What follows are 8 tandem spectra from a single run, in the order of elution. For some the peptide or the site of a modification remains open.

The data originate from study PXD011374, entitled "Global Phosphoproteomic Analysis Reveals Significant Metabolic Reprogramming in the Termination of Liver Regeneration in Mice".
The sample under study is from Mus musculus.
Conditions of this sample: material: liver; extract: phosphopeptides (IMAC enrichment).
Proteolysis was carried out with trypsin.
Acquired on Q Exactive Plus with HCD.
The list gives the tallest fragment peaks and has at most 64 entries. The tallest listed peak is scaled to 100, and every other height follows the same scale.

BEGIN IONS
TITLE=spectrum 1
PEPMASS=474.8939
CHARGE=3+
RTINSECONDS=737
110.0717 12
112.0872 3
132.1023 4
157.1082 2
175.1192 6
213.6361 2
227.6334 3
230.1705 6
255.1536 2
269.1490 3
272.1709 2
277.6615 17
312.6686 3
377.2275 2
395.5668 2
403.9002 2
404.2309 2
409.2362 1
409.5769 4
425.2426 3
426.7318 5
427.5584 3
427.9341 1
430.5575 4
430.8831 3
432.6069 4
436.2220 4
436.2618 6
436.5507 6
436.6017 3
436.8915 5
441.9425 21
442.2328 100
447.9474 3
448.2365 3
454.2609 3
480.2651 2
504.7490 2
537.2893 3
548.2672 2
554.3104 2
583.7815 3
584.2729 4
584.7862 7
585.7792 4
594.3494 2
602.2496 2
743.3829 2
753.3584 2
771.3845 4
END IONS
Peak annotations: 110.0717 imm H, 112.0872 imm R-NH3, 157.1082 y1-H2O, 175.1192 y1, 227.6334 b2^2, 230.1705 intact tag, 269.1490 b3-H2O^2, 277.6615 y5-H3PO4^2, 312.6686 b4-H2O^2, 436.2220 y8-H3PO4^2, 442.2328 precursor-H3PO4^3, 454.2609 b2, 504.7490 y9-H3PO4^2, 537.2893 b3-H2O, 554.3104 y5-H3PO4, 753.3584 b5-H2O, 771.3845 b5
Call: (tmt)-SHTSEGPRS(ph)R 85%; or another sequence or form 15%
Calculated monoisotopic mass: 1421.6615 Da | From protein: Protein NDRG1 (Ndrg1, Q62433) | Measured neutral mass: 1421.660 Da | Order not shown by the fragments: S1-H2, T3-E5, G6-S9

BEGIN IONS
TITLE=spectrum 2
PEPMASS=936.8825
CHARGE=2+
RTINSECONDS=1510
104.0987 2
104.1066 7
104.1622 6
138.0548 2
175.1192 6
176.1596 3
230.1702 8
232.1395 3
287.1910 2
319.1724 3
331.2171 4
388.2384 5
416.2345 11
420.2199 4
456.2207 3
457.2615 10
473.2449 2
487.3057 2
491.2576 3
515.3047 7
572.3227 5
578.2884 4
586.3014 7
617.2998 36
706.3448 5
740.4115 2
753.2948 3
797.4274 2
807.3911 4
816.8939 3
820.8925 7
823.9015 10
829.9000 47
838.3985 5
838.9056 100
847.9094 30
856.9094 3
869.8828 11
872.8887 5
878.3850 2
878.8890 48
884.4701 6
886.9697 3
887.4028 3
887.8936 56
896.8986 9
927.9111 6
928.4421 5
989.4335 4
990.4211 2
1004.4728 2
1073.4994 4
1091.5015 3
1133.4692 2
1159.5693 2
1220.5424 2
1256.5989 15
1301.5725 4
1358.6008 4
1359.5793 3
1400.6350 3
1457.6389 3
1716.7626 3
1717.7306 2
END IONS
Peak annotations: 175.1192 y1, 230.1702 intact tag, 232.1395 y2, 319.1724 y3, 331.2171 b1, 388.2384 b2, 420.2199 y4, 457.2615 b3-H3PO4, 473.2449 y5-H2O, 491.2576 y5, 578.2884 y6, 586.3014 b4-H3PO4, 706.3448 y8, 753.2948 b5-H3PO4, 807.3911 y9, 887.8936 precursor-H3PO4^2, 1004.4728 y11-H2O, 1091.5015 y12-H3PO4, 1220.5424 y13-H3PO4
Call: (tmt)-TGS(ph)ES(ph)SQTGASATSGR 50%; or (tmt)-TGS(ph)ESS(ph)QTGASATSGR 50%
The site of the modification is ambiguous.
From protein: Eukaryotic translation initiation factor 4B (Eif4b, Q8BGD9) | Measured neutral mass: 1871.750 Da

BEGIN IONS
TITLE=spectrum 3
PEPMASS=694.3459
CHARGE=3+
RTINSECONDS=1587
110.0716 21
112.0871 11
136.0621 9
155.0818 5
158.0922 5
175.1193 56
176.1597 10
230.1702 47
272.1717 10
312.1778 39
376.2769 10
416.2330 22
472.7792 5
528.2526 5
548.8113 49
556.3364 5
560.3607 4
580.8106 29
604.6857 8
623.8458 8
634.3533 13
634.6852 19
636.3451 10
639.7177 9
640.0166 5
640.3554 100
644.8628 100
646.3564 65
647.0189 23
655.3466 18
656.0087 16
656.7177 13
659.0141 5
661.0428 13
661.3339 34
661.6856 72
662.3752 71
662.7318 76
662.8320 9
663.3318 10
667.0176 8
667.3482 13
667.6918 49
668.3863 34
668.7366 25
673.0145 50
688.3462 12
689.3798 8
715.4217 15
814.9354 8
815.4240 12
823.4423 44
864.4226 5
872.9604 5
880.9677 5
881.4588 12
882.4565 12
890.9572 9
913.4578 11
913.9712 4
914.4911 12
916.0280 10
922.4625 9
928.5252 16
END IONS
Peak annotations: 110.0716 imm H, 112.0871 imm R-NH3, 158.0922 y1-NH3, 175.1193 y1, 230.1702 intact tag, 312.1778 y2, 416.2330 b2, 472.7792 b5^2, 528.2526 y4, 580.8106 b7-H3PO4^2, 661.6856 precursor-H3PO4^3, 673.0145 precursor-CH4SO^3, 688.3462 precursor-H2O^3, 823.4423 y7
Call: (tmt)-ADNK(tmt)GM(ox)S(ph)PVVSEHR 90%
Calculated monoisotopic mass: 2080.0178 Da | From protein: Ataxin-2 (Atxn2, O70305) | Measured neutral mass: 2080.016 Da | Order not shown by the fragments: A1-D2, N3-G5, M6-S7, P8-V10, S11-E12

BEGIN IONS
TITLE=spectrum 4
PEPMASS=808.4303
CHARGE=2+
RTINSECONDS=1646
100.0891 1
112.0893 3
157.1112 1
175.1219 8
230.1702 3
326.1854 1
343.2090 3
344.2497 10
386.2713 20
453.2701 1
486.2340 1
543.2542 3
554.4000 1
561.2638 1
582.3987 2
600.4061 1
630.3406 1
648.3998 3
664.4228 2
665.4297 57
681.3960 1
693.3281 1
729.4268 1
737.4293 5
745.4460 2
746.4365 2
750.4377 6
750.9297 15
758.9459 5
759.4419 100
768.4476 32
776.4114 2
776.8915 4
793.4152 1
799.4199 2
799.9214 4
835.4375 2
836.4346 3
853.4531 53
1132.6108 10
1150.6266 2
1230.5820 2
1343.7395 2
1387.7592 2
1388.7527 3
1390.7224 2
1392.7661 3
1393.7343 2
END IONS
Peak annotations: 175.1219 y1, 230.1702 intact tag, 326.1854 y3-NH3, 343.2090 y3, 386.2713 b1, 554.4000 a3, 582.3987 b3, 665.4297 b4-H3PO4, 759.4419 precursor-H3PO4^2, 799.4199 precursor-H2O^2, 799.9214 precursor-NH3^2, 835.4375 y8-H2O, 836.4346 y8-NH3, 853.4531 y8, 1132.6108 y11-H3PO4, 1230.5820 y11
Call: (tmt)-RPVT(ph)PPSQTPAR 90%
Calculated monoisotopic mass: 1614.8446 Da | From protein: U5 small nuclear ribonucleoprotein TSSC4 (Tssc4, Q9JHE7) | Measured neutral mass: 1614.846 Da | Order not shown by the fragments: P2-V3, P5-T9, P10-A11

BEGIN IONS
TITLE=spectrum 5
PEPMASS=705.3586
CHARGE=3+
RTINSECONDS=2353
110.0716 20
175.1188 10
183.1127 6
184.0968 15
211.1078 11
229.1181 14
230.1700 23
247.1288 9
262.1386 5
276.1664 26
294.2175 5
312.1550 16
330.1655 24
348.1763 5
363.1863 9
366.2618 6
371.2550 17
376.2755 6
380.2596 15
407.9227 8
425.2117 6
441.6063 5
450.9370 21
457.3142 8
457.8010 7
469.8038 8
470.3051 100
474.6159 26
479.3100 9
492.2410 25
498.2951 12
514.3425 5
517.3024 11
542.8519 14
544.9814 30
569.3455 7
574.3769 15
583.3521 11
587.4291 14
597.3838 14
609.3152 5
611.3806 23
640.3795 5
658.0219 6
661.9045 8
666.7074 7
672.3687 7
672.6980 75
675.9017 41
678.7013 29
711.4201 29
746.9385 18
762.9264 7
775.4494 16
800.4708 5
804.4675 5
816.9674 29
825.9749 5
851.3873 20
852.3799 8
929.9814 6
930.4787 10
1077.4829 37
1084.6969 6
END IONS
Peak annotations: 175.1188 y1, 230.1700 intact tag, 276.1664 y2, 371.2550 b3-H2O^2, 380.2596 b3^2, 470.3051 b5-H3PO4^2, 492.2410 y4, 583.3521 b7-H3PO4^2, 672.6980 precursor-H3PO4^3, 762.9264 b10-H3PO4^2, 851.3873 y7, 1077.4829 y9
Call: (tmt)-AK(tmt)TPT(ph)PEPFDSETR 70%; or (tmt)-AK(tmt)T(ph)PTPEPFDSETR 10%; or (tmt)-K(tmt)ATPT(ph)PEPFDSETR 5%
Measured neutral mass: 2113.054 Da

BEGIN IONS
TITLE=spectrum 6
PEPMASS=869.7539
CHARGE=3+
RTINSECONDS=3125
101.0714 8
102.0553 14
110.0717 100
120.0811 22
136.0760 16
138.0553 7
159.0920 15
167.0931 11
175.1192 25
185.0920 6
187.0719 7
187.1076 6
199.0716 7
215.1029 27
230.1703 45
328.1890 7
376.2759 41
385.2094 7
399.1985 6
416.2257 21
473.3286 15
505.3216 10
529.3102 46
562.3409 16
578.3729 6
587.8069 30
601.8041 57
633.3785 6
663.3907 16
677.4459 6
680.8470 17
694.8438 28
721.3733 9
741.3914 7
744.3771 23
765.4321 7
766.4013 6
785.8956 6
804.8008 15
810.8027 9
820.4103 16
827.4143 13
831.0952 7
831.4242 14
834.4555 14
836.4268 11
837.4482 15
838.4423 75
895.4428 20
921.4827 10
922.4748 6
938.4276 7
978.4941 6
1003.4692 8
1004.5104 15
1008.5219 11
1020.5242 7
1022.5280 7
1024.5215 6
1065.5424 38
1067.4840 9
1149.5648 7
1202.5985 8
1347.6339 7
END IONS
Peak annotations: 102.0553 imm E, 110.0717 imm H, 120.0811 imm F, 159.0920 imm W, 175.1192 y1, 230.1703 intact tag, 399.1985 y4-NH3, 416.2257 y4, 529.3102 y5, 601.8041 b10^2, 694.8438 b11^2, 741.3914 y7, 744.3771 b12^2, 766.4013 b6, 785.8956 b13-H2O^2, 836.4268 b14-H3PO4^2, 838.4423 y8, 895.4428 b7, 921.4827 y9-H3PO4, 1008.5219 b8, 1022.5280 y10-H3PO4, 1065.5424 b9, 1202.5985 b10
Call: (tmt)-SFGSGTELGHWVTT(ph)PPDIPGSR 70%; or (tmt)-SFGSGTELGHWVT(ph)TPPDIPGSR 25%
The site of the modification is ambiguous.
From protein: Mitochondrial outer membrane protein SLC25A46 (Slc25a46, Q9CQS4) | Measured neutral mass: 2606.240 Da

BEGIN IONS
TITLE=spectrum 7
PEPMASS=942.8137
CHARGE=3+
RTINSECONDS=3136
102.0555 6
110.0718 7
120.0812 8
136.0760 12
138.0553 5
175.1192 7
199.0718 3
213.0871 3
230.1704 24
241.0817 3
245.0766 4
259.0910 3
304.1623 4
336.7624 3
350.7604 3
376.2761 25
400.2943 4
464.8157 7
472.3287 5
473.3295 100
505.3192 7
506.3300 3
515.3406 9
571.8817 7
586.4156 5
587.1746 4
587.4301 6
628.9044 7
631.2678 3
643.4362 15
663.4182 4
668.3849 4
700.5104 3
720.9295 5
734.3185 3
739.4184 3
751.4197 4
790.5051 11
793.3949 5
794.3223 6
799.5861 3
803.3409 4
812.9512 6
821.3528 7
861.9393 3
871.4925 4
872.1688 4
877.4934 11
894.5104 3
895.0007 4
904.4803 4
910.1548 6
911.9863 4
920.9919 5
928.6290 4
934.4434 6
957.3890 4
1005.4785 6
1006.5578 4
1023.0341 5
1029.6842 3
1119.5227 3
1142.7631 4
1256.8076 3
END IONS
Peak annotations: 102.0555 imm E, 120.0812 imm F, 230.1704 intact tag, 350.7604 b2^2, 376.2761 y1, 400.2943 b3^2, 464.8157 b4^2, 473.3295 y2, 506.3300 b5-H2O^2, 515.3406 b5^2, 571.8817 b6^2, 586.4156 y3, 587.4301 b1, 628.9044 b7^2, 643.4362 y4, 663.4182 b8-H3PO4^2, 700.5104 b2, 720.9295 b9-H3PO4^2, 790.5051 y5, 799.5861 b3, 861.9393 b11-H3PO4^2, 910.1548 precursor-H3PO4^3, 928.6290 b4, 1029.6842 b5, 1142.7631 b6, 1256.8076 b7
Call: (tmt)-K(tmt)IVETINS(ph)DS(ph)DSEFGIPK(tmt) 80%; or (tmt)-K(tmt)IVETINS(ph)DSDS(ph)EFGIPK(tmt) 15%
The site of the modification is ambiguous.
From protein: DNA topoisomerase 2-beta (Top2b, Q64511) | Measured neutral mass: 2825.419 Da

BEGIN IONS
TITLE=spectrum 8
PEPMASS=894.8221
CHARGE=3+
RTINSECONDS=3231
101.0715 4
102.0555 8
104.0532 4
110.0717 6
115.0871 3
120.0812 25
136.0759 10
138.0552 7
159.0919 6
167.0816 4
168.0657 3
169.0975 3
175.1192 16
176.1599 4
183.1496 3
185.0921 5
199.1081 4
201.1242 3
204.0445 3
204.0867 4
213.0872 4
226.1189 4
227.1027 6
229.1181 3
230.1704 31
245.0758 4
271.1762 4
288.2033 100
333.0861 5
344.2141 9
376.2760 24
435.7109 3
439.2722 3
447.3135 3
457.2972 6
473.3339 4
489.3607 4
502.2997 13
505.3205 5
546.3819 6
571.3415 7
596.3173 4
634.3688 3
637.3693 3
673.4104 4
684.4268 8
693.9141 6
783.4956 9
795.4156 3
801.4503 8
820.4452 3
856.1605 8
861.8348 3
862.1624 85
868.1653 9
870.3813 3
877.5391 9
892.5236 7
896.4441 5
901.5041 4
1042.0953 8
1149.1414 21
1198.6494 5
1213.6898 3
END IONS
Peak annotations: 175.1192 y1, 201.1242 int. DL-CO, 229.1181 int. DL, 230.1704 intact tag, 271.1762 y2-NH3, 288.2033 y2, 344.2141 b1, 457.2972 b2, 502.2997 y4, 571.3415 b3, 637.3693 y9^2, 684.4268 b4, 693.9141 y10^2, 783.4956 b5, 801.4503 y7, 862.1624 precursor-H3PO4^3, 892.5236 b13-H3PO4^2, 901.5041 y15-H3PO4^2, 1042.0953 b16-H3PO4^2, 1149.1414 b18-H3PO4^2
Call: (tmt)-NLNLVSSTAS(ph)IK(tmt)DLADVDLR 30%; or (tmt)-NLNLVS(ph)STASIK(tmt)DLADVDLR 30%; or (tmt)-NLNLVSS(ph)TASIK(tmt)DLADVDLR 25%; or (tmt)-NLNLVSST(ph)ASIK(tmt)DLADVDLR 10%
The site of the modification is ambiguous.
From protein: Rho GTPase-activating protein 35 (Arhgap35, Q91YM2) | Measured neutral mass: 2681.444 Da